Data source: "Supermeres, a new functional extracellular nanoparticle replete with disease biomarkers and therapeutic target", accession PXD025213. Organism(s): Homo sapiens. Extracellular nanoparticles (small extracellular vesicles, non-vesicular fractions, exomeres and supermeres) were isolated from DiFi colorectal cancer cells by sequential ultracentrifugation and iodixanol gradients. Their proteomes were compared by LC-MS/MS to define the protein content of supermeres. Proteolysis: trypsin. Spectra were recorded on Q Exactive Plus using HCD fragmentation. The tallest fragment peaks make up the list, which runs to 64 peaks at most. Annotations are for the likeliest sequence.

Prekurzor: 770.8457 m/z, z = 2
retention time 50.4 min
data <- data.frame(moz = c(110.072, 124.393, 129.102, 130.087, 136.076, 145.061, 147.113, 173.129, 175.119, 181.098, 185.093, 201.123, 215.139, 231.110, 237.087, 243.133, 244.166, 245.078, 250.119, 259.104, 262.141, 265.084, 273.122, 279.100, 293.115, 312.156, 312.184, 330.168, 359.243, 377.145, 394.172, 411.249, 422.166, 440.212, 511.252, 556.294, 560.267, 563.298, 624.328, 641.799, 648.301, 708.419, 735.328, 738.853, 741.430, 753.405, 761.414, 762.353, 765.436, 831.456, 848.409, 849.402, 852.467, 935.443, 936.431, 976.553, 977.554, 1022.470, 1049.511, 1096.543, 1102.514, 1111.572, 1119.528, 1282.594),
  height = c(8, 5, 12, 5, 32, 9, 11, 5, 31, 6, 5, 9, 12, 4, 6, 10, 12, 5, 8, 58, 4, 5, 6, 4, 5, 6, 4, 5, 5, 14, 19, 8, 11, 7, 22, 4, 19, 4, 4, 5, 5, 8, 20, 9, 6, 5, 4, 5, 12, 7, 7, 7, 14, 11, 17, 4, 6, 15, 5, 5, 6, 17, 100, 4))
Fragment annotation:
136.076: imm Y
145.061: b2
173.129: internal SL-CO
175.119: y1
185.093: internal PS
201.123: internal SL
231.110: a3
259.104: b3
273.122: y2-NH3
394.172: a4
422.166: b4
560.267: y10 2+
641.799: y11 2+
735.328: y6
848.409: y7
935.443: y8
1022.470: y9
1119.528: y10
1282.594: y11
Call: SGNYPSSLSNE(+14.02)TDR (confidence 0.75); else SGNYPSSLSNETD(+14.02)R (confidence 0.10)
Positional isomers that this scan does not fully resolve.
Protein match: LanC-like protein 2 (LANCL2, Q9NS86) | Location: 303-316 | Organism: Homo sapiens | Neutral mass: 1539.677 Da